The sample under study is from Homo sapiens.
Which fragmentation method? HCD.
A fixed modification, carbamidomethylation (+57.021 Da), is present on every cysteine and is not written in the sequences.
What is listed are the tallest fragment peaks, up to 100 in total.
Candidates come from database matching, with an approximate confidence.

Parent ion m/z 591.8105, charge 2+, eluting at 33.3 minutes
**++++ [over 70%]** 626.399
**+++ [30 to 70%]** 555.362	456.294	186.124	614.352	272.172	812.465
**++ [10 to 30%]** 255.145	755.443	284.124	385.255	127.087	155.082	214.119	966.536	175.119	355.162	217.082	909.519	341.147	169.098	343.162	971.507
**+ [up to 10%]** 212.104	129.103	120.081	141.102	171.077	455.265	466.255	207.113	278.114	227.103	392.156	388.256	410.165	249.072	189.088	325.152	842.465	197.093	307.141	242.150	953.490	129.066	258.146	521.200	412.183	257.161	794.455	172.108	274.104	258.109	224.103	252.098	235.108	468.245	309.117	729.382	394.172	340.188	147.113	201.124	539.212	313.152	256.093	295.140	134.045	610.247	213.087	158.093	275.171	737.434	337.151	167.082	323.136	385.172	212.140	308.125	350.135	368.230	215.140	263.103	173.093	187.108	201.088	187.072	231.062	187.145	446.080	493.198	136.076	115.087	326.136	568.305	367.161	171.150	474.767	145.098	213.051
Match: TDGPGEAVALPR (99%)
Modified residues: none; Precursor mass error: +2.0 ppm; Cleavages seen: 10 of 11; Protein's organism: Homo sapiens; Neutral mass: 1181.606 Da; Residues whose order the peaks leave open: T1-D2
Ion assignments: 626.40 = y6, 555.36 = y5, 456.29 = y4, 272.17 = y2, 812.47 = y8, 255.15 = y2-NH3, 755.44 = y7, 284.12 = int PGE, 385.26 = y3, 127.09 = int GP-CO, 155.08 = int GP, 966.54 = y10, 175.12 = y1, 355.16 = int PGEA, 217.08 = b2, 909.52 = y9, 341.15 = int GPGE, 212.10 = int GPG, 455.27 = y9^2, 410.17 = b5-H2O, 189.09 = a2, 242.15 = int AVA, 794.46 = y8-H2O, 274.10 = b3, 258.11 = int GEA, 539.21 = b6-H2O, 256.09 = b3-H2O, 610.25 = b7-H2O, 158.09 = y1-NH3, 737.43 = y7-H2O, 368.23 = y3-NH3, 173.09 = int EA-CO, 201.09 = int EA, 187.07 = int GE, 474.77 = y10-H2O^2